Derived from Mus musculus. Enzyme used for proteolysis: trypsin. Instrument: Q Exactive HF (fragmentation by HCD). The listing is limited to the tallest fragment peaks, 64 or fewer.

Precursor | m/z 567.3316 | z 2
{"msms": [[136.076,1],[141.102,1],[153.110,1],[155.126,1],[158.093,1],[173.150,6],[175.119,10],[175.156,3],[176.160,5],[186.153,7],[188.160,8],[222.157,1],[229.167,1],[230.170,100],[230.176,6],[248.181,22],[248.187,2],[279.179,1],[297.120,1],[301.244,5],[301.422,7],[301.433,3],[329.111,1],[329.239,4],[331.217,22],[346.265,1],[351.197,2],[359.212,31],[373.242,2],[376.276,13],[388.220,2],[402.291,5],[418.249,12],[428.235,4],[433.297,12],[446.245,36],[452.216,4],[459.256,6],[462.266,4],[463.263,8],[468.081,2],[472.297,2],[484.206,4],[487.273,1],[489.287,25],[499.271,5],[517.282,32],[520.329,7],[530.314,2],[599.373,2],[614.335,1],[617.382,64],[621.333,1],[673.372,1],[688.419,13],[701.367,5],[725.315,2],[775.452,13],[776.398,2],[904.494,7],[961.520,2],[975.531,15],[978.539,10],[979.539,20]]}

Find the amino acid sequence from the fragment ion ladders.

Given a precursor m/z of 567.3316 and a charge of 2+, the neutral mass equals 1132.649 Da.

From a start of water plus a proton (19.018), the y ions read from the C-terminal end:
y1 376.276: +357.258 = K(+229.16)
y2 433.297: +57.021 = G
y3 520.329: +87.032 = S
y4 617.382: +97.053 = P
y5 688.419: +71.037 = A
y6 775.452: +87.033 = S
Last y -> MH+ (whole peptide): 358.20 = E with the terminal +229.16

Beginning at a proton (1.007), read the b ions from the N-terminus:
b1 359.212: +358.205 = E with the terminal +229.16
b2 446.245: +87.033 = S
b3 517.282: +71.037 = A
b4 614.335: +97.053 = P
b5 701.367: +87.032 = S
Spacing between the final b ion and MH+ minus water: 414.28 = tentatively G + K(+229.16), order unknown

Match = (+229.16)-ESAPSGK(+229.16), mass (calc.) = 1132.649 Da.

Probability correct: 0.99
Assigned peaks:
ion	m/z
intact tag	230.170
a1+	331.217
b1+	359.212
y1+	376.276
a2+	418.249
b2-H2O+	428.235
y2+	433.297
b2+	446.245
a3+	489.287
b3-H2O+	499.271
b3+	517.282
y3+	520.329
y4-H2O+	599.373
b4+	614.335
y4+	617.382
a5+	673.372
y5+	688.419
b5+	701.367
y6+	775.452